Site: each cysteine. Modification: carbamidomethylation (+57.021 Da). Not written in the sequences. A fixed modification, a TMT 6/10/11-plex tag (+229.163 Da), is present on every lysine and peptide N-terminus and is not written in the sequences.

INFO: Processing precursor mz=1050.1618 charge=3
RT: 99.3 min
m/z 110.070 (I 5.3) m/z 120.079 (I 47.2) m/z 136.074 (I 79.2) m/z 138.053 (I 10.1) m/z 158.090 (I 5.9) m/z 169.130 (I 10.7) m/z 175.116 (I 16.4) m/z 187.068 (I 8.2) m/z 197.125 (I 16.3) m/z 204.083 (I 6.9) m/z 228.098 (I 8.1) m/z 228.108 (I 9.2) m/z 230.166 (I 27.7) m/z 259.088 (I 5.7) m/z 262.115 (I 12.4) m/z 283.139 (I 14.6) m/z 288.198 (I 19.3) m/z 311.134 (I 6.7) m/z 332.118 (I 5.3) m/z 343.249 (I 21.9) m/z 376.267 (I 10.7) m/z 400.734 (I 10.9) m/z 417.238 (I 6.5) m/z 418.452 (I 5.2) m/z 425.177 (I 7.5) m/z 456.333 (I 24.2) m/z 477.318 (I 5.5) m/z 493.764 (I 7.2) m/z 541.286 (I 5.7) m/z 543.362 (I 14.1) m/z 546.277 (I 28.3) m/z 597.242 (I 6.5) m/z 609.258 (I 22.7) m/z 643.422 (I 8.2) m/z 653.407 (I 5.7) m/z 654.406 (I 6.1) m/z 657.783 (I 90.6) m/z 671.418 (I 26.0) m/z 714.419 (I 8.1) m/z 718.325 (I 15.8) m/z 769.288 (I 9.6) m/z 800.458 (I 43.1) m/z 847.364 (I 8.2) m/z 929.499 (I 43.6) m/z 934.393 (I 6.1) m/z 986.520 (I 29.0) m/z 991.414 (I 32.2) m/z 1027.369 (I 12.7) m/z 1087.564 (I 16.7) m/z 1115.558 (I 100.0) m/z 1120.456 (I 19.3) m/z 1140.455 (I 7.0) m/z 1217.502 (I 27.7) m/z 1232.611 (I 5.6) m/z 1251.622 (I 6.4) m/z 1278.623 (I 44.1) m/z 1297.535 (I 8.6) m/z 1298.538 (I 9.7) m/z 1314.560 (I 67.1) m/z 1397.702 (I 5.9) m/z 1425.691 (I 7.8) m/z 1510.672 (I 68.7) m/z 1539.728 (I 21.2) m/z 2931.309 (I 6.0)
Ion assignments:
* 1115.558 = b8
* 657.783 = y12^2
* 136.074 = imm(Y)
* 1510.672 = y14
* 1314.560 = y12
* 120.079 = imm(F)
* 1278.623 = b9
* 929.499 = b6
* 800.458 = b5
* 991.414 = y9
* 986.520 = b7
* 546.277 = y4
* 1217.502 = y11
* 230.166 = intact tag
* 671.418 = b4
* 456.333 = b2
* 609.258 = y11^2
* 343.249 = b1
* 1539.728 = b11
* 288.198 = y2
* 1120.456 = y10
* 1087.564 = a8
* 175.116 = y1
* 197.125 = int(VP)
* 718.325 = y6
* 283.139 = int(YF-CO)
* 543.362 = b3
* 262.115 = int(FN)
* 169.130 = int(VP-CO)
* 1298.538 = y12-NH3 isotope
* 1297.535 = y12-NH3
* 187.068 = int(EG)
* 643.422 = a4
* 847.364 = y7
* 1425.691 = b10
* 425.177 = int(YFN)
* 311.134 = int(YF)
* 597.242 = int(PPEGSE)
* 417.238 = y3
* 934.393 = y8
* 158.090 = y1-NH3
* 653.407 = b4-H2O
* 259.088 = int(EE)
Likeliest peptide: LLSQEEGEYFNVPVPPEGSEGN[Deamidated]EELR, high, 98%
Chemical formula: C135[13C]4H211N32[15N]O50
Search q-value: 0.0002
Taxon: Mus musculus
Measured neutral mass: 3147.464 Da

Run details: Sample species: Mus musculus. The sample: run type: fraction series; material: striatum; mixed conditions: vehicle + L-dopa and sitagliptin + L-dopa; fraction: fraction 03. Protease for the digest: trypsin. The fragmentation method was HCD, and the measurements were made on Orbitrap Exploris 240.